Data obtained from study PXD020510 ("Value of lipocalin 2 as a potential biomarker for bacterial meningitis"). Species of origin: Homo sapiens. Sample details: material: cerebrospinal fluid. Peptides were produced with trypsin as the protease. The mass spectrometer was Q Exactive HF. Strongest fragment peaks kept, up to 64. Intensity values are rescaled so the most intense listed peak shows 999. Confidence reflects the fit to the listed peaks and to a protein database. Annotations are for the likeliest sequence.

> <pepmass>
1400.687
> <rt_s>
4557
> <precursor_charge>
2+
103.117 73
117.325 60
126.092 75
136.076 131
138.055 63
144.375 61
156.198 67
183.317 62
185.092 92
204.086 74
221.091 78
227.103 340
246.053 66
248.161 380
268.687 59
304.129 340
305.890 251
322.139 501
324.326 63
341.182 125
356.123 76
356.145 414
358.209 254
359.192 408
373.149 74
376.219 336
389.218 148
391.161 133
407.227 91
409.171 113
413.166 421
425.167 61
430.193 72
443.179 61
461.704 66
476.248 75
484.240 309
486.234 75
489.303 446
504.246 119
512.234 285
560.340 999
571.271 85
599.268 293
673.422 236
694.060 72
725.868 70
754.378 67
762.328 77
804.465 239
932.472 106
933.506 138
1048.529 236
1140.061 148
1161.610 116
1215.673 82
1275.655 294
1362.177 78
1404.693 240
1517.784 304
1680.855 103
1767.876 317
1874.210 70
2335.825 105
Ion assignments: 248.16 (y2 +TK); 376.22 (y3 +Q); 489.30 (y4 +L); 560.34 (y5 +A); 673.42 (y6 +I); 804.47 (y7 +M); 933.51 (y8 +E); 1048.53 (y9 +D); 1161.61 (y10 +L); 1275.66 (y11 +N); 1404.69 (y12 +E); 1517.78 (y13 +L); 1680.86 (y14 +Y); 1767.88 (y15 +S); 1140.06 (y20^2+); 221.09 (b2 +YG); 322.14 (b3 +T); 358.21 (y3-H2O); 359.19 (y3-NH3); 304.13 (b3-H2O); 504.25 (b5-H2O); 185.09 (SP internal); 227.10 (PE internal); 356.15 (PEE internal); 413.17 (PEEG internal); 443.18 (SPEE internal); 512.23 (PEEGV internal); 599.27 (PEEGVS internal); 136.08 (immonium Y)
Candidates:
1. YGTISPEEGVSYLENLDEMIALQTK 95%
Modifications: none
Chemical formula: C123H194N28O44S
Theoretical neutral mass: 2799.3524 Da
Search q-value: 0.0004
Residues whose order the peaks leave open: Y1-G2, I4-S5, P6-V10, T24-K25